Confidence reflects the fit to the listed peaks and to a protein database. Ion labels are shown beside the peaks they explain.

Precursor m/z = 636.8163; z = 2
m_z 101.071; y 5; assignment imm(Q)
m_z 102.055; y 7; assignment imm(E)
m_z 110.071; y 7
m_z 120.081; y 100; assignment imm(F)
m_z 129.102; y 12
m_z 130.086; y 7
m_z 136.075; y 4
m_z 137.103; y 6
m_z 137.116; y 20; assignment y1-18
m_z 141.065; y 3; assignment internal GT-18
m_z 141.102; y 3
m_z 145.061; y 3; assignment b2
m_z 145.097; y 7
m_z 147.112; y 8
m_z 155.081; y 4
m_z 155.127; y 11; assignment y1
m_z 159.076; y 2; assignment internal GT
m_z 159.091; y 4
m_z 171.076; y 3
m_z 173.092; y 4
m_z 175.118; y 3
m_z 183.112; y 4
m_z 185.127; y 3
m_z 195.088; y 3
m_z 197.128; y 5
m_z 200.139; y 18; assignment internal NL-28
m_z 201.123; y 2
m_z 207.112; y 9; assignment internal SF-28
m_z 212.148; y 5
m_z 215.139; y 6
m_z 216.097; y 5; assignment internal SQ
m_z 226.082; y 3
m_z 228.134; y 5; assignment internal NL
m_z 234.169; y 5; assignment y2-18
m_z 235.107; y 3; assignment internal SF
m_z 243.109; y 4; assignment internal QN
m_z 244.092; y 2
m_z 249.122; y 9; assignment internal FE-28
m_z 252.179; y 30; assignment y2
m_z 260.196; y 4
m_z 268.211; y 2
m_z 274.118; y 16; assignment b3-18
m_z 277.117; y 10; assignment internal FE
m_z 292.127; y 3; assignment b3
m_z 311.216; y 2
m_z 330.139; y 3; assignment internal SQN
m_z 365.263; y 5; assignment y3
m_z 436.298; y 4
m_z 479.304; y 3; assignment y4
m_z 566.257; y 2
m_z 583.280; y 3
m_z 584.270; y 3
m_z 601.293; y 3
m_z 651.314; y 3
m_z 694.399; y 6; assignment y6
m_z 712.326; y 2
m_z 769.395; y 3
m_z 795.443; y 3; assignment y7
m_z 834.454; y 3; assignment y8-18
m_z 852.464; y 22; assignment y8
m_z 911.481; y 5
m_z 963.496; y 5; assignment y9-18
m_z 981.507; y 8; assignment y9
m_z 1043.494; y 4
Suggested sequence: GSFEGTSQNLPK(+8) [very strong, 99%]
Elemental formula: C48[13C]6H85N13[15N]2O20
Share of listed intensity explained: 69%
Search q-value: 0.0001
Protein: Zinc finger CCHC domain-containing protein 9 (ZCCHC9, Q8N567)
Organism: Homo sapiens
Measured neutral mass: 1271.618 Da
Order taken from the database: G1-S2, S7-Q8

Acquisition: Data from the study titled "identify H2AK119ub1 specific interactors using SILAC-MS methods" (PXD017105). The material is from Homo sapiens. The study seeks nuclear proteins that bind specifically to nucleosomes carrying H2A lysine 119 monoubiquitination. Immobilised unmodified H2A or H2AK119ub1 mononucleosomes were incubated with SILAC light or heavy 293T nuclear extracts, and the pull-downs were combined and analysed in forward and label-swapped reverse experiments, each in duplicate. The sample: strain: HEK293T; material: nuclear extract pull-down; extract: mononucleosome pull-down, in-gel digest; bait: H2AK119ub1 mononucleosome and unmodified H2A mononucleosome mixed. Proteins were proteolysed with trypsin. Mass spectrometer: Q Exactive. Fragmentation method: HCD.